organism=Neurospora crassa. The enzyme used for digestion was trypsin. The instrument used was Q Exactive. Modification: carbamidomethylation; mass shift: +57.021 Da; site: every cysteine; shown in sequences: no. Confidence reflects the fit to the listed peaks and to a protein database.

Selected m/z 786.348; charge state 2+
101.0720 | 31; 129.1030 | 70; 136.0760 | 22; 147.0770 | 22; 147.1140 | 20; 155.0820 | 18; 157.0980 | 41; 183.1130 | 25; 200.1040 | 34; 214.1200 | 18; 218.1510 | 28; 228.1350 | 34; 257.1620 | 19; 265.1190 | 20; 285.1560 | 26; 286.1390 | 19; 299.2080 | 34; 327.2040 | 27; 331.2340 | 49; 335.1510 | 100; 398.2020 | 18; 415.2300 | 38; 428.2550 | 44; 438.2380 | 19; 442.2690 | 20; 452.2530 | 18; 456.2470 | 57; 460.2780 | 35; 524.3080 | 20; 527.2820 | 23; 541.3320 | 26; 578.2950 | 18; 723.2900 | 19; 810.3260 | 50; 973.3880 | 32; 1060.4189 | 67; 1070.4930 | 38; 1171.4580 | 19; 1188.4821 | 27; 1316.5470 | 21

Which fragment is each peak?
335.1510 y2, 129.1030 a2, 1060.4189 y8, 810.3260 y6, 157.0980 b2, 228.1350 int. VGA, 973.3880 y7, 101.0720 immonium Q, 1188.4821 y9, 285.1560 int. GVGA, 136.0760 immonium Y, 1316.5470 y11, 1171.4580 y9-NH3, 723.2900 y5, 214.1200 int. GVG

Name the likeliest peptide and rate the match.
VGVGAQSYSCLDCR (99%)

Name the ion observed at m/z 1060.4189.
m/z 1060.4189 is y8: the last 8 residues (SYSCLDCR), charge 1+.

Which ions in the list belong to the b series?
b2.

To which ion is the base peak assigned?
m/z 335.1510 is assigned as y2, that is, the last 2 residues (CR), charge 1+.